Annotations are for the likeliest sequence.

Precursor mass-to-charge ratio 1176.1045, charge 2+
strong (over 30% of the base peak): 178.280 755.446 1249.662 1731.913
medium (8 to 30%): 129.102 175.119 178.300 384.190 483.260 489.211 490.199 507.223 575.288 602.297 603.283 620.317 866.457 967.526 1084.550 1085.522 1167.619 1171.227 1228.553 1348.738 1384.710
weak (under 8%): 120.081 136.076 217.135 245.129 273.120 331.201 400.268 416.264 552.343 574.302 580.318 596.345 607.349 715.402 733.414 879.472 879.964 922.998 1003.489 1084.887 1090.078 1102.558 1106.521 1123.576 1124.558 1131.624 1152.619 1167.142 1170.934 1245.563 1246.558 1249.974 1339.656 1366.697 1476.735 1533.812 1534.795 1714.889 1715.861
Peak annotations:
- 175.119: y1
- 416.264: y3
- 755.446: y6
- 967.526: y8
- 1152.619: y10
- 1249.662: y11
- 1348.738: y12
- 1533.812: y14
- 1731.913: y16
- 866.457: y16++
- 922.998: y17++
- 273.120: b3
- 507.223: b5
- 1003.489: b10
- 1102.558: b11
- 1714.889: y16-NH3
- 489.211: b5-H2O
- 490.199: b5-NH3
- 602.297: b6-H2O
- 603.283: b6-NH3
- 1084.550: b11-H2O
- 1085.522: b11-NH3
- 1366.697: b14-H2O
- 245.129: a3
- 384.190: int. PTGQ
- 483.260: int. PTGQV
- 136.076: immonium Y
Putative peptide: GNTYALPTGQVPGQPDPLELQR
Estimated confidence: 99%
Theoretical neutral mass: 2350.1917 Da | Error: +1.2 ppm | Explained intensity: 65% | Neutral mass: 2350.194 Da | Residues the ladder does not order: G1-T3, Y4-A5, P7-T8, G9-Q10, G13-Q14, P15-D16, P17-E19, L20-Q21

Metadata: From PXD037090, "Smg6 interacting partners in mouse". This one is from Mus musculus. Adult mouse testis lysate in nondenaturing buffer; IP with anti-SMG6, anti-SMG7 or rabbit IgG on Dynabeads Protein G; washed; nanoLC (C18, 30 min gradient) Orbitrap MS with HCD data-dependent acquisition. Sample conditions: material: chromatoid body from testis; genotype: Smg6 germ-cell conditional knockout (Ngn3-Cre); extract: DDX4 immunoprecipitation (chromatoid body isolation). Digestion was done with trypsin. Precursors were fragmented using HCD; instrument: LTQ Orbitrap Elite.